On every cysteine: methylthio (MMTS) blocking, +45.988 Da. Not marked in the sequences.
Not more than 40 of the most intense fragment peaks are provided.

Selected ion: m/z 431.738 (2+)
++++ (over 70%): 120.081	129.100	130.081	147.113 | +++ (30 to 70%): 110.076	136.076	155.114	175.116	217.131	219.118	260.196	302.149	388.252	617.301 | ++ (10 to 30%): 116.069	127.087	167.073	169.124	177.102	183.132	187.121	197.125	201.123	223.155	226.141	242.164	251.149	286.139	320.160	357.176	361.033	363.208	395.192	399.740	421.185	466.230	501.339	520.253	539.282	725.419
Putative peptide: M[+15.9949]VDLGALK (prob. 99%)
Mods: oxidation on M1
Matched intensity: 20%
Cleavages seen: 4 of 7
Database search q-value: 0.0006
Measured neutral mass: 861.461 Da
Order taken from the database: M1-D3, G5-A6
Peak annotations: y1 (147.113) | a2 (219.118) | y4 (388.252) | y2 (260.196) | precursor-CH4SO^2+ (399.740) | y5 (501.339) | b6-CH4SO (539.282)

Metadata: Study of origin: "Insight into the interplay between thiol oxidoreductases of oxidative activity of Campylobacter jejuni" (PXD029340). Sample from Campylobacter jejuni subsp. jejuni 81116. Periplasmic extracts (TSE osmotic shock), TCA precipitation, TCEP reduction, MMTS blocking, trypsin digestion, Oasis SPE; nanoAcquity UPLC BEH C18 (160 min ACN gradient) coupled to Q Exactive; pooled samples also measured in three m/z ranges. The sample: strain: 81116; genome: CP000814; material: cells; extract: periplasmic proteins (osmotic shock, TCA precipitation); medium: BHI with 5% fetal bovine serum; time: 16-18 h; setting: microaerobic, 37 °C. Enzyme: trypsin. The experiment used Q Exactive as its mass spectrometer.